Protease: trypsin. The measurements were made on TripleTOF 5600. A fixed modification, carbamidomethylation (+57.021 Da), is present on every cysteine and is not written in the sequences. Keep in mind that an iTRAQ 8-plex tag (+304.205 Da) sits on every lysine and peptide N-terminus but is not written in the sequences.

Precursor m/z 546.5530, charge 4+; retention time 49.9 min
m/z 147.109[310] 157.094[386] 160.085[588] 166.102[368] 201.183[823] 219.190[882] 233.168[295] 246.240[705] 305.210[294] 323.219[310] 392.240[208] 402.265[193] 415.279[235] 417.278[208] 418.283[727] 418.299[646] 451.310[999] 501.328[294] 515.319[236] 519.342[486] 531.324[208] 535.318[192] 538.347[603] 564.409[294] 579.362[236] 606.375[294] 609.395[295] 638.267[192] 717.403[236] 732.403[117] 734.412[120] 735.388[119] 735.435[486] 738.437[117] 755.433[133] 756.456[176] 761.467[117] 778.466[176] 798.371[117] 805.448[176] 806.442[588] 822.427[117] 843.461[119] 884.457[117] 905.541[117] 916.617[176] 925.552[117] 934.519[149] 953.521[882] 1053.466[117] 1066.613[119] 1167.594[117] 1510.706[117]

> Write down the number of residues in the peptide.
Peptide length = 14 residues.

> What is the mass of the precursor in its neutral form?
From (m/z − 1.00728) × 4 we get 2182.183 Da.

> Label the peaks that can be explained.
451.310,y1 +K
538.347,y2 +S
609.395,y3 +A
756.456,y4 +F
418.299,b1 +L
519.342,b2 +T
606.375,b3 +S
806.442,b5 +EA
953.521,b6 +F
1066.613,b7 +I
738.437,y4-18
501.328,b2-18
717.403,b4-18
305.210,intact tag

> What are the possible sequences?
LTSEAFIETMFASK
Conf.: firm

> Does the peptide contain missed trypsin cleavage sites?
No missed sites.

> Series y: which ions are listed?
y1, y2, y3 and y4.

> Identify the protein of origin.
Xaa-Pro aminopeptidase 3 (Xpnpep3, B7ZMP1), residues 261 to 274.

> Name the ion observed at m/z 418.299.
Ion b1 is the peak at m/z 418.299: the first residue (L), charge 1+.